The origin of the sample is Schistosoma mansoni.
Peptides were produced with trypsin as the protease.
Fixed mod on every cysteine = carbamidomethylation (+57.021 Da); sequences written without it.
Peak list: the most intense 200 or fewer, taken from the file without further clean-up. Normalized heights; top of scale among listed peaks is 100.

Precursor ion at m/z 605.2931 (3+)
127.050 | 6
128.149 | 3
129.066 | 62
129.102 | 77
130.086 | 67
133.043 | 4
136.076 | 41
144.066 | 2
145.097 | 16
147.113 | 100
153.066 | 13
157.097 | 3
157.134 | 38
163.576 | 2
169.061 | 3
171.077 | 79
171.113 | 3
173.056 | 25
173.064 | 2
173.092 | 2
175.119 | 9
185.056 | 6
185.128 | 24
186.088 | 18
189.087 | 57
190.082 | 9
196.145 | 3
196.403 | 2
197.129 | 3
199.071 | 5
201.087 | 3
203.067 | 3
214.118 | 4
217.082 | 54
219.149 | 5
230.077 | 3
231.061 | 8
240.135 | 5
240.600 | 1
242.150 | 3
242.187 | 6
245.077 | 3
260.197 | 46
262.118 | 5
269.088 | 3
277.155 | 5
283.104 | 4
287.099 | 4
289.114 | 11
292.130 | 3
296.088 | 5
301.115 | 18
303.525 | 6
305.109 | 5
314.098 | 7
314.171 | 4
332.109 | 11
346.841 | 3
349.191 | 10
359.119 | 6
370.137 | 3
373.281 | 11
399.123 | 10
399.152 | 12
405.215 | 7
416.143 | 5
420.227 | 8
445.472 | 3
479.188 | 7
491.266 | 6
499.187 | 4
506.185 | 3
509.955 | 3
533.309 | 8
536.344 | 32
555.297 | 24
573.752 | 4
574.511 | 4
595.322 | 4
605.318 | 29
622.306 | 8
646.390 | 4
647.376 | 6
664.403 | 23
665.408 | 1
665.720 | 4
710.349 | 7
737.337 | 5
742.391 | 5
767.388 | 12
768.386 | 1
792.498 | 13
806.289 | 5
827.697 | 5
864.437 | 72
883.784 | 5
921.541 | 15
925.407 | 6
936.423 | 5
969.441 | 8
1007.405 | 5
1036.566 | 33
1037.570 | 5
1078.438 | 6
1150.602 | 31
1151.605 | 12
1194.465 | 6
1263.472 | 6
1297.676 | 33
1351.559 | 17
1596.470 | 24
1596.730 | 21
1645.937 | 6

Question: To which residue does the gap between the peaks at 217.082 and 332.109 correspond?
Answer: Between the peaks lies a gap of 115.027, matching aspartate (D), for which the residue mass is 115.027.

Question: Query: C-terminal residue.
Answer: Residue: lysine (K).

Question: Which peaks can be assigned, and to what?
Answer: 129.10 [y1-H2O+], 130.09 [y1-NH3+], 136.08 [immonium Y], 147.11 [y1+], 173.06 [int(DG)], 186.09 [int(GQ)], 189.09 [a2+], 199.07 [b2-H2O+], 203.07 [int(DD-CO)], 217.08 [b2+], 230.08 [int(ND)], 231.06 [int(DD)], 242.19 [y2-H2O+], 245.08 [int(DE)], 260.20 [y2+], 262.12 [int(FN)], 277.16 [int(YL)], 292.13 [int(QY)], 301.12 [int(DGQ)], 314.10 [b3-H2O+], 332.11 [b3+], 359.12 [int(NDE)], 373.28 [y3+], 405.22 [int(QYL)], 416.14 [int(DDGQ)], 506.19 [int(FNDE)], 533.31 [int(KQYL)], 536.34 [y4+], 647.38 [y5-NH3+], 664.40 [y5+], 665.41 [y5+ isotope], 792.50 [y6+], 921.54 [y7+], 1036.57 [y8+], 1037.57 [y8+ isotope], 1150.60 [y9+], 1151.61 [y9+ isotope], 1297.68 [y10+]

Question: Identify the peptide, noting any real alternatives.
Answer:
1) TDDGQFNDEKQYLIK (secure, 99%)
Likely also present: LAEQAERYDDMAAAMK (3+, m/z 604.95): 185.13 [b2+], 314.17 [b3+], 349.19 [y3+], 420.23 [y4+], 491.27 [y5+], 622.31 [y6+], 737.34 [y7+]